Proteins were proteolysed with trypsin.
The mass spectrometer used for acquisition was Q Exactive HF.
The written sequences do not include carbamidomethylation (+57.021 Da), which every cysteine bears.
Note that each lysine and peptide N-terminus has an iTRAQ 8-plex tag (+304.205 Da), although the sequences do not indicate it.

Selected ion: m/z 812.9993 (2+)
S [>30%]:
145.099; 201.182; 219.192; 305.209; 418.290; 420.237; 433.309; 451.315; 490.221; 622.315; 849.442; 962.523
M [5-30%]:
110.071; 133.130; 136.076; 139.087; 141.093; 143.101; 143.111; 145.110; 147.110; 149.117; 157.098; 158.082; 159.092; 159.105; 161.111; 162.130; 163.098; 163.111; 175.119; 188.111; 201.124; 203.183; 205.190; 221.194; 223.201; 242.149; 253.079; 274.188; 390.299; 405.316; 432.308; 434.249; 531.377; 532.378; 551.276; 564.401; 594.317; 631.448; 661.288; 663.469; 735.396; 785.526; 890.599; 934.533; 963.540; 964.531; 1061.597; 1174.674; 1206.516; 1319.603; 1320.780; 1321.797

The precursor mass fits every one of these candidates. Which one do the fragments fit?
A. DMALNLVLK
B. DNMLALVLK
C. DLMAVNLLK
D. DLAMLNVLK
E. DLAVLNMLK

A, sequence DMALNLVLK.

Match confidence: very strong
What each peak is:
ion	m/z
cleaved tag	305.209
b1	420.237
y1-H2O	433.309
y1	451.315
b2	551.276
y2	564.401
a3	594.317
b3	622.315
y3	663.469
b4	735.396
b5	849.442
y5	890.599
a6	934.533
b6	962.523
b7	1061.597
b8	1174.674